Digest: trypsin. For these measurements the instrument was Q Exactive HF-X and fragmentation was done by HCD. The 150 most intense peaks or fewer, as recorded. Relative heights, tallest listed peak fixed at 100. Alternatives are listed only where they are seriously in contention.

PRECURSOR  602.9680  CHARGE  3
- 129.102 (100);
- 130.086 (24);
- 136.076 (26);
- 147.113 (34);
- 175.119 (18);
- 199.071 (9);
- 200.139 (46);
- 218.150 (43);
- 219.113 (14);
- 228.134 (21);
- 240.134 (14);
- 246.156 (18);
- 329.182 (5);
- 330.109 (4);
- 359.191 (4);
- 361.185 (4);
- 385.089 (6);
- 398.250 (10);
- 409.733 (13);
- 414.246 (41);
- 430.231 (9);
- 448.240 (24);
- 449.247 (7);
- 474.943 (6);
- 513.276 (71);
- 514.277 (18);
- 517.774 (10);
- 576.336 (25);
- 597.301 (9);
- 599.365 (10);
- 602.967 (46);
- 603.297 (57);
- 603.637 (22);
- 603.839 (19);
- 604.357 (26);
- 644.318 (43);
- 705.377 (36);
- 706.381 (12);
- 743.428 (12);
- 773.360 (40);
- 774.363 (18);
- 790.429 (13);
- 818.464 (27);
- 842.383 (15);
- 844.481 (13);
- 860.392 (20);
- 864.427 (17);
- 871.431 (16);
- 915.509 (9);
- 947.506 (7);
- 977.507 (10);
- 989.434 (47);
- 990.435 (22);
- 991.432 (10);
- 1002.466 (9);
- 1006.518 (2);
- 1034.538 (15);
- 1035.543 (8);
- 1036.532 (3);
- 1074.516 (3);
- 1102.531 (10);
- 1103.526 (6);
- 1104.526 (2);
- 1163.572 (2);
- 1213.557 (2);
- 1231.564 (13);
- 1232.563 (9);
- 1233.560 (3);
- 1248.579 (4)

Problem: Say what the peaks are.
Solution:
147.113 → y1 +K
218.150 → y2 +A
448.240 → y4 +TE
576.336 → y5 +K
705.377 → y6 +E
818.464 → y7 +L
409.733 → y7++
947.506 → y8 +E
1034.538 → y9 +S
517.774 → y9++
1163.572 → y10 +E
398.250 → b3 +RIQ
513.276 → b4 +D
644.318 → b5 +M
773.360 → b6 +E
860.392 → b7 +S
989.434 → b8 +E
1102.531 → b9 +L
1231.564 → b10 +E
129.102 → y1-H2O
130.086 → y1-NH3
200.139 → y2-H2O
329.182 → y3-H2O
430.231 → y4-H2O
842.383 → b7-H2O
1213.557 → b10-H2O
602.967 → p+++
359.191 → int(EKT)
449.247 → y4 M+1
514.277 → b4 M+1
603.297 → p+++ M+1
603.637 → p+++ M+2
706.381 → y6 M+1
774.363 → b6 M+1
990.435 → b8 M+1
991.432 → b8 M+2
1035.543 → y9 M+1
1103.526 → b9 M+1
1104.526 → b9 M+2
1232.563 → b10 M+1
1233.560 → b10 M+2

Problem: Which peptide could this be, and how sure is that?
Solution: RIQDMESELEKTEAK (confidence 0.99)